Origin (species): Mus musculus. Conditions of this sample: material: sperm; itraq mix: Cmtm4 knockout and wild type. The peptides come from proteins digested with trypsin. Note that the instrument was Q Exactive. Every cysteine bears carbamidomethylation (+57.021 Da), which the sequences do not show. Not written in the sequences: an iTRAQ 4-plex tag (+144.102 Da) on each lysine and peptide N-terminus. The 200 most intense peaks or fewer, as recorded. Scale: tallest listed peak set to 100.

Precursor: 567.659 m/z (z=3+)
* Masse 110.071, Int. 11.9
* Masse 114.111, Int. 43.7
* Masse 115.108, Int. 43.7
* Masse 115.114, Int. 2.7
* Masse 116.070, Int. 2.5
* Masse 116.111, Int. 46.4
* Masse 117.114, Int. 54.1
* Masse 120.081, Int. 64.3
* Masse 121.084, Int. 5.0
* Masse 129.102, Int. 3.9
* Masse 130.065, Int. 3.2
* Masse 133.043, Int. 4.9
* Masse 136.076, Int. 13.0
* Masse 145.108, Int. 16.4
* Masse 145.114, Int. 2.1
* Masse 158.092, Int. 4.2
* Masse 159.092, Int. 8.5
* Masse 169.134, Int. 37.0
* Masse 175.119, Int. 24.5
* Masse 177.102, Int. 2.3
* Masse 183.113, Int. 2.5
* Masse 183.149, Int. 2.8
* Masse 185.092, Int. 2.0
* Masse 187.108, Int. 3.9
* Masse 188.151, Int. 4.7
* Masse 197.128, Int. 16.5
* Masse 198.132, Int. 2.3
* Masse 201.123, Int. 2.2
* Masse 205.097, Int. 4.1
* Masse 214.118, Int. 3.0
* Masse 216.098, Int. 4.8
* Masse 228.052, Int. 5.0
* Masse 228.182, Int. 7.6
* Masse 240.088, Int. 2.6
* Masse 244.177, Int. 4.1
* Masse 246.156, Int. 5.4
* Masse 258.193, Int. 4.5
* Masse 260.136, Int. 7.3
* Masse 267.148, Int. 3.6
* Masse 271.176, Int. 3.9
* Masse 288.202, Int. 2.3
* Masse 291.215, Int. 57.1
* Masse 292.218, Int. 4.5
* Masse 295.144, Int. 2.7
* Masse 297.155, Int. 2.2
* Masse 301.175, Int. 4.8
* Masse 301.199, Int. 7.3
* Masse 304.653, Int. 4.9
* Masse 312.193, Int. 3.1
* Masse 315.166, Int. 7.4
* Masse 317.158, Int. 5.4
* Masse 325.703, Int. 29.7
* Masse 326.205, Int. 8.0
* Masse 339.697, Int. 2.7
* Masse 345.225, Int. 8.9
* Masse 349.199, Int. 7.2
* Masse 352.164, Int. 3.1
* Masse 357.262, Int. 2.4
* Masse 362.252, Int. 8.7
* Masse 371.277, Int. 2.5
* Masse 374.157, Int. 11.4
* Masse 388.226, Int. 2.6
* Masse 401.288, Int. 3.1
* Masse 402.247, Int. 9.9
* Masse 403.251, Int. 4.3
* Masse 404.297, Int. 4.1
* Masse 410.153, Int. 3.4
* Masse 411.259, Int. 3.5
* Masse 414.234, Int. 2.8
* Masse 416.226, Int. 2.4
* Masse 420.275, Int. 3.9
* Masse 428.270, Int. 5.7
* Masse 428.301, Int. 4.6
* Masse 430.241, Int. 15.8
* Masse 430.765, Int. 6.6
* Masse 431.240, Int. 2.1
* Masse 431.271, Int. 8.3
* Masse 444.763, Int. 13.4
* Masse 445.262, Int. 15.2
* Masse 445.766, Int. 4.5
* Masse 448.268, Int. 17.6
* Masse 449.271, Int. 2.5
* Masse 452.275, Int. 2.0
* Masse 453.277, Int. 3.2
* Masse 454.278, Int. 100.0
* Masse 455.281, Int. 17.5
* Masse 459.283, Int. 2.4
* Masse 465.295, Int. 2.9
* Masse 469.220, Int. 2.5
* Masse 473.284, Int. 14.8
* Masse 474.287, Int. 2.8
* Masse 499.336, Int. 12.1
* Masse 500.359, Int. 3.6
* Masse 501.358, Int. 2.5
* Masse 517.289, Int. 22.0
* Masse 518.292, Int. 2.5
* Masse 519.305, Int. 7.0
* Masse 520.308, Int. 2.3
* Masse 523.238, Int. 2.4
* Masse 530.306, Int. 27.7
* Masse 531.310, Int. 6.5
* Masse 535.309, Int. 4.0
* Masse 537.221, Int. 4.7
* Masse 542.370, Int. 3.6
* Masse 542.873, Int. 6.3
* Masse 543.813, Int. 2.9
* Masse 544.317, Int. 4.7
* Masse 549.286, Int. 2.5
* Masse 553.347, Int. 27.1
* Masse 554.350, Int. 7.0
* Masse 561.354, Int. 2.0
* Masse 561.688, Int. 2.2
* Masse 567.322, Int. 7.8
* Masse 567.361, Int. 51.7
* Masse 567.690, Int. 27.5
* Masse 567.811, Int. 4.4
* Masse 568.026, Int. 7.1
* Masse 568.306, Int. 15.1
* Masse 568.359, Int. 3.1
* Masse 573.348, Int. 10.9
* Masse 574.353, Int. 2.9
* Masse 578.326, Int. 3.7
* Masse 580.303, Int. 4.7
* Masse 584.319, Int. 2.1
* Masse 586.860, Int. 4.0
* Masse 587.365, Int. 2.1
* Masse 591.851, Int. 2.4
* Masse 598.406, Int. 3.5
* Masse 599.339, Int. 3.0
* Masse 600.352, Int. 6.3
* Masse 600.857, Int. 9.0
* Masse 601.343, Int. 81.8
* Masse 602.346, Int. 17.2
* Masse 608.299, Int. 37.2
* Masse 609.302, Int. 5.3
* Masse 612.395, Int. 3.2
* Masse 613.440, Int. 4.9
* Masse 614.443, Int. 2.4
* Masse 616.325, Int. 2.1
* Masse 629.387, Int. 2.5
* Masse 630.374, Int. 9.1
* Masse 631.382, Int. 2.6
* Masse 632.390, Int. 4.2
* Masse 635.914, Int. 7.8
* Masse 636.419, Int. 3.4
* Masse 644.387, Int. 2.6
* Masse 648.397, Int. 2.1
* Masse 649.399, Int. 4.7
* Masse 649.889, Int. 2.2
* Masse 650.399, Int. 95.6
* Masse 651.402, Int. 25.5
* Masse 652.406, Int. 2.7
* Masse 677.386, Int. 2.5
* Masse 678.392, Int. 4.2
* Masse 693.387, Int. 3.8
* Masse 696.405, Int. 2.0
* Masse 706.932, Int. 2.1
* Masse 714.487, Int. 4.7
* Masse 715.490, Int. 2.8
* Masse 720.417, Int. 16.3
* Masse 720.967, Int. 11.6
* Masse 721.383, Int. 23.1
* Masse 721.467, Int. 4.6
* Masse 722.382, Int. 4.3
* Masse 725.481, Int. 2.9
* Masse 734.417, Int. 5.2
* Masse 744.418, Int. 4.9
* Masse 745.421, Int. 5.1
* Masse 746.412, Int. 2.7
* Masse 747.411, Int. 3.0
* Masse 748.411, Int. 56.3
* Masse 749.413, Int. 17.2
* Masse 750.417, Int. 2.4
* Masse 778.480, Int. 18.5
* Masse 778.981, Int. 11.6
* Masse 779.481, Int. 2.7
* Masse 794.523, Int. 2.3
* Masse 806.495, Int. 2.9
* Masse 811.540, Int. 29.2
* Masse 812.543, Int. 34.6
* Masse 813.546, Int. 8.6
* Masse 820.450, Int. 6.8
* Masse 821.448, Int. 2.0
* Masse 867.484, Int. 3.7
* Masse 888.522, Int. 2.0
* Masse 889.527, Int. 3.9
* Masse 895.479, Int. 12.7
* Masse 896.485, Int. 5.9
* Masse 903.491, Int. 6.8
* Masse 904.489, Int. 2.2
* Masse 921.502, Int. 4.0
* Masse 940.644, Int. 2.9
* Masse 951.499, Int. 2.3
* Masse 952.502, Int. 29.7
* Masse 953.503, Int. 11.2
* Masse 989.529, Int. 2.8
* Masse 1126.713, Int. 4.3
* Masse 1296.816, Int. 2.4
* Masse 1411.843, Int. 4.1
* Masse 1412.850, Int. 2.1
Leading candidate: TVQGAFFGVPVYK
Estimated probability: 0.99
Not ruled out: none in contention
Modifications: only the fixed ones | Chemical formula: C77[13C]6H125N17[15N]2O19 | Explained intensity: 54% | Bonds covered: 12 of 12 | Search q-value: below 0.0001 | Organism: Mus musculus | Observed mass: 1699.955 Da | Order taken from the database: none
Peak identities: 114.111 = reporter ion; 115.108 = reporter ion; 115.114 = reporter ion; 116.111 = reporter ion; 117.114 = reporter ion; 120.081 = imm(F); 121.084 = imm(F) iso1; 136.076 = imm(Y); 145.108 = cleaved tag; 169.134 = VP-CO internal; 177.102 = FG-CO internal; 197.128 = VP internal; 198.132 = VP internal iso1; 205.097 = FG internal; 246.156 = b1; 267.148 = FF-CO internal; 291.215 = y1; 292.218 = y1 iso1; 295.144 = FF internal; 325.703 = y4++; 326.205 = y4++ iso1; 345.225 = b2; 352.164 = FFG internal; 454.278 = y2; 455.281 = y2 iso1; 473.284 = b3; 474.287 = b3 iso1; 530.306 = b4; 531.310 = b4 iso1; 553.347 = y3; 554.350 = y3 iso1; 573.348 = a5; 574.353 = a5 iso1; 584.319 = b5-NH3; 601.343 = b5; 602.346 = b5 iso1; 632.390 = y4-H2O; 650.399 = y4; 651.402 = y4 iso1; 652.406 = y4 iso2; 720.417 = a6; 748.411 = b6; 749.413 = b6 iso1; 750.417 = b6 iso2; 806.495 = y6; 867.484 = a7; 895.479 = b7; 896.485 = b7 iso1; 952.502 = b8; 953.503 = b8 iso1